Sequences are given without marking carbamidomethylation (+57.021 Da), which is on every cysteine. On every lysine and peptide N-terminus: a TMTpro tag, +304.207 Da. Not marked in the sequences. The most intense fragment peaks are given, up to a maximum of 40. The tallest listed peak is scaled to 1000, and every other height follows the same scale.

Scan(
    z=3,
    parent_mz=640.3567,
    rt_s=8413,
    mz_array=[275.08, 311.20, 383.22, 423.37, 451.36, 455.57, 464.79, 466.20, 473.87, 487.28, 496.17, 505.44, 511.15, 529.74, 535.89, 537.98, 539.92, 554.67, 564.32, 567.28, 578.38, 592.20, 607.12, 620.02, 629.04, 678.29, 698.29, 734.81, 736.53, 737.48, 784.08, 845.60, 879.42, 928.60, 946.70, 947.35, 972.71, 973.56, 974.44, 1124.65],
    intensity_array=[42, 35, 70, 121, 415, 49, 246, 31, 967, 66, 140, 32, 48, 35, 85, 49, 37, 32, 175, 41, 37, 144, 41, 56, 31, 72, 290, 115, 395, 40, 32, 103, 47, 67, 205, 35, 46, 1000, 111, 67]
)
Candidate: DFMFQPLDGLK
Confidence: secure, 99%
Modifications: only the fixed ones
Molecular formula: C77[13C]14H141N15[15N]4O23S
Explained intensity: 83%
Backbone bonds with an ion: 9 of 10
Source protein: Disks large-associated protein 5 (DLGAP5, Q15398)
Species: Homo sapiens
Neutral mass: 1918.048 Da
Assignments: 451.36 -> y1 | 564.32 -> y2 | 311.20 -> y3(2+) | 736.53 -> y4 | 946.70 -> y6 | 473.87 -> y6(2+) | 537.98 -> y7(2+) | 567.28 -> b2 | 698.29 -> b3 | 845.60 -> b4 | 423.37 -> b4(2+) | 973.56 -> b5 | 487.28 -> b5(2+) | 535.89 -> b6(2+) | 592.20 -> b7(2+) | 734.81 -> b10(2+) | 928.60 -> y6-H2O | 464.79 -> y6-H2O(2+) | 737.48 -> y4 iso1 | 974.44 -> b5 iso1

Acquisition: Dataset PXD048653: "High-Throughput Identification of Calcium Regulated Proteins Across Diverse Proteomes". The analysed material came from Homo sapiens. Proteome integral solubility alteration (PISA) thermal stability assays were used to find proteins whose thermostability changes with calcium, across human cell lysate, yeast lysate and mouse mitochondria. In these runs, HEK293T lysates treated with EGTA, calcium, magnesium or calcium plus magnesium were heated over a 42-62 °C gradient, and the soluble fractions were TMTpro-multiplexed and fractionated. Sample details: strain: HEK293T; material: cell lysate, soluble fraction after heating; treatment: thermal gradient 42-62 °C (PISA); fraction: 2. The peptides result from digestion with trypsin. Run on Orbitrap Eclipse, fragmented with CID. Expect fragment mass errors of up to 0.5 m/z.